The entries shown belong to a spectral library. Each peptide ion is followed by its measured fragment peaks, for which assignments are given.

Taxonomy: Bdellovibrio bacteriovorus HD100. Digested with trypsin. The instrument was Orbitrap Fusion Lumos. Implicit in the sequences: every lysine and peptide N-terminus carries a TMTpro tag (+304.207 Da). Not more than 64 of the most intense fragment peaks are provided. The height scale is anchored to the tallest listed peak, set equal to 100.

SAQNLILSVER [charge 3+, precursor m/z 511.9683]
-----
159.113   2.5
175.119   13.4 = y1
199.180   3.4 = internal LI-CO
226.081   4.7
226.812   4.7
226.829   7.2
227.175   3.7 = internal LI
269.123   4.1
282.180   4.2
287.134   7.5 = y2-NH3
294.143   4.3
296.174   6.9
297.119   3.4
304.161   2.5 = y2
305.214   2.5 = tag ion
314.207   2.8 = internal ILS
316.149   1.7 = internal SVE
344.683   2.1
353.196   8.0
374.235   5.0
386.203   3.1 = y3-NH3
391.242   1.7
392.246   22.3 = b1
403.229   5.9 = y3
409.737   5.3
435.288   3.8 = a2
443.768   3.7
445.271   4.8 = b2-H2O
463.283   42.0 = b2
473.234   3.3 = y4-NH3
480.309   13.1
490.260   34.3 = y4
522.360   1.4
560.373   3.6
563.347   4.8 = a3
585.333   3.9 = y5-H2O
586.318   3.6 = y5-NH3
590.341   3.5
591.341   54.3 = b3
596.031   1.0
603.344   100.0 = y5
660.361   1.8
661.392   1.6
677.389   9.1 = a4
687.374   1.2 = b4-H2O
688.356   3.8 = b4-NH3
698.418   2.9 = y6-H2O
699.405   1.6 = y6-NH3
704.376   4.2
705.383   86.5 = b4
716.428   61.4 = y6
726.413   1.6
745.424   1.4
790.471   4.6 = a5
801.440   2.6 = b5-NH3
818.466   21.0 = b5
829.512   6.7 = y7
886.533   1.1
914.525   1.5 = b6-NH3
926.523   1.2 = y8-NH3
931.548   1.7 = b6
943.553   6.8 = y8
1156.240   1.0
-----
Est. probability: 99%

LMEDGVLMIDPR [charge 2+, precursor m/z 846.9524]
-----
175.119   7.1 = y1
226.822   5.8
230.170   1.4
254.161   2.1 = y2-H2O
255.145   5.3 = y2-NH3
272.171   100.0 = y2
305.214   2.4 = tag ion
390.302   2.6 = a1
418.298   8.0 = b1
549.338   3.4 = b2
618.414   1.1
678.381   3.3 = b3
793.407   7.8 = b4
850.428   4.7 = b5
900.496   5.5 = y8
921.502   3.4 = a6
949.496   10.0 = b6
1015.522   1.1 = y9
1062.581   7.1 = b7
1193.621   3.2 = b8
1200.615   1.2
1201.619   1.6
1261.605   1.3
1264.608   1.4
1275.602   1.7 = y11
1306.703   1.2 = b9
1421.731   15.0 = b10
1531.754   1.9
1532.757   3.9
1535.772   2.4
1537.784   3.1
-----
Est. probability: 99%